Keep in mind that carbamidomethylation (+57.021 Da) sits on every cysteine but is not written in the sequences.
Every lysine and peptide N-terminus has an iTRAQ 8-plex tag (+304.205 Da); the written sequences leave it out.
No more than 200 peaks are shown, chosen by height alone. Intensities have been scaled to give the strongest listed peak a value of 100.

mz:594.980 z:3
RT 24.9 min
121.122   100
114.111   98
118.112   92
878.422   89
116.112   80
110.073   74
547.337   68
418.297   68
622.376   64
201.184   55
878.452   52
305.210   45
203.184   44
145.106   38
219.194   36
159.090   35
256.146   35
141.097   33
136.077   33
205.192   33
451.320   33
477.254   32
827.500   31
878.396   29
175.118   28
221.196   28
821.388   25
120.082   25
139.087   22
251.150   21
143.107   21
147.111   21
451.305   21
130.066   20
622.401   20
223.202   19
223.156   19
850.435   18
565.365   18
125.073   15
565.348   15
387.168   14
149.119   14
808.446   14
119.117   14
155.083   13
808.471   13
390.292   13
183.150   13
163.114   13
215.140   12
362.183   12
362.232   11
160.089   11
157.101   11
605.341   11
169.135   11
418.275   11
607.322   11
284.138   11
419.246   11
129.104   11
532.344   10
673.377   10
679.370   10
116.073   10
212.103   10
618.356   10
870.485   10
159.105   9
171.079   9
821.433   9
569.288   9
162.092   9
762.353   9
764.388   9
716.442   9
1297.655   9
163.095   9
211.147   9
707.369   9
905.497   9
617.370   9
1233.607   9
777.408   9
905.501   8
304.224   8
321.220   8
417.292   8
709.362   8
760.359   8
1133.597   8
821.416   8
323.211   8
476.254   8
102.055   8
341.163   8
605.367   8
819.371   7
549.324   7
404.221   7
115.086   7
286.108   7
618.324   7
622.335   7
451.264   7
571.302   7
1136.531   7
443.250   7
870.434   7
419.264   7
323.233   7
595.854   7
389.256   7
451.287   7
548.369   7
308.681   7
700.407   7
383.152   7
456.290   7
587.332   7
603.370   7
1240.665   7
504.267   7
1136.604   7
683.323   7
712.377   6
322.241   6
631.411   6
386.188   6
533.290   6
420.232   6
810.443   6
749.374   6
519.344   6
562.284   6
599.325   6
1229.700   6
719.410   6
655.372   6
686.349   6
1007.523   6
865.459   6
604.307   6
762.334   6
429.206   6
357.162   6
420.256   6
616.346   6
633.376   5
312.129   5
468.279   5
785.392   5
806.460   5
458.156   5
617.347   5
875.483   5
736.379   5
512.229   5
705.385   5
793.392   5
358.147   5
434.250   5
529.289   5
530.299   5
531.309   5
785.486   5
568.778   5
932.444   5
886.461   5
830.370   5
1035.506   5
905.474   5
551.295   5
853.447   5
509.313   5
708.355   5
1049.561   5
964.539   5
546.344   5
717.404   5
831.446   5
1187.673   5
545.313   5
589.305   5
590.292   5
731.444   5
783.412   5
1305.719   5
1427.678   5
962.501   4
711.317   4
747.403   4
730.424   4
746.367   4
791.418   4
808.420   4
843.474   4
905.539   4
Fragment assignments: immonium E at 102.055; tag reporter at 114.111; tag reporter at 116.112; tag reporter at 118.112; tag reporter at 119.117; tag reporter at 121.122; immonium W at 159.090; GGP internal at 212.103; tag ion at 305.210; b1 at 418.297; y1 at 451.320; a2 at 519.344; b2 at 547.337; y2 at 565.365; precursor-17^3+ at 589.305; y3-17 at 605.367; y3 at 622.376; a3 at 679.370; y10^2+ at 683.323; b3 at 707.369; b4-18 at 746.367; b4 at 764.388; y4-17 at 791.418; y4 at 808.471; b5 at 821.416; a6 at 850.435; b6 at 878.422; y5 at 905.501
Peptide call: LECGGGPWGNK
How sure: 99%
Next best: -
Chemical formula: C64[13C]14H123N21[15N]2O22S | Calculated monoisotopic mass: 1781.9344 Da | Explained intensity: 33% | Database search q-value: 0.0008 | Taxon: Felis catus | Measured neutral mass: 1781.918 Da | Order taken from the database: none

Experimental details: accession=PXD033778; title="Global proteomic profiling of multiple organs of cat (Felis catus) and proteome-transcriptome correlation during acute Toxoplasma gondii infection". The sample analysed here came from Felis catus. Conditions of this sample: time: 7 days post-infection. The protein sample was treated with trypsin for digestion. Data acquired on TripleTOF 5600.